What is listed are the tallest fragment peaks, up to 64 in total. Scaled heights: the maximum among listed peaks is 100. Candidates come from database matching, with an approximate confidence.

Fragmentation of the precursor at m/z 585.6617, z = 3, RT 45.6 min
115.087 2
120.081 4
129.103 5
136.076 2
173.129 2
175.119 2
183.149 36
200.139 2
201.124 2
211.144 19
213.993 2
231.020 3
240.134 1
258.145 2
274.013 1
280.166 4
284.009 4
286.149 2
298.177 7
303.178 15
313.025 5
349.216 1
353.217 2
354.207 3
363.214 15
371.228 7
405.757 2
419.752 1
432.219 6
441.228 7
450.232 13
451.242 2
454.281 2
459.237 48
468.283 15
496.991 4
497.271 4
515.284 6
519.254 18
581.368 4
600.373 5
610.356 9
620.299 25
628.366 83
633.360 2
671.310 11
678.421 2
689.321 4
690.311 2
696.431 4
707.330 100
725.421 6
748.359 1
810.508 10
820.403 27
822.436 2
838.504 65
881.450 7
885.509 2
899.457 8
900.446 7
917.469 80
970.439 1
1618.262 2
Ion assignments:
173.129  SL-CO internal
175.119  y1
183.149  LP-CO internal
201.124  SL internal
211.144  LP internal
240.134  b2-H2O
258.145  b2
280.166  SLP-H2O internal
286.149  y2-NH3
298.177  SLP internal
303.178  y2
353.217  b3-H2O
354.207  b3-NH3
363.214  b7^2
371.228  b3
419.752  b8^2
432.219  y3
450.232  y8-H2O^2
459.237  y8^2
468.283  b9^2
497.271  b5-H2O
515.284  b5
519.254  y4
600.373  a6
610.356  b6-H2O
620.299  y5
628.366  b6
689.321  y6-H2O
690.311  y6-NH3
707.330  y6
725.421  b7
810.508  a8
838.504  b8
899.457  y8-H2O
900.446  y8-NH3
917.469  y8
Assignment: KELGSLPLPLSTSEQR - 0.99
Mods: none
Theoretical neutral mass: 1753.9574 Da
Matched intensity: 85%
From protein: Syntaxin-12 (STX12, Q86Y82)
Position in protein: 82-97
Observed mass: 1753.963 Da

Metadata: This sample is of Homo sapiens origin. MS/MS fragmentation: HCD.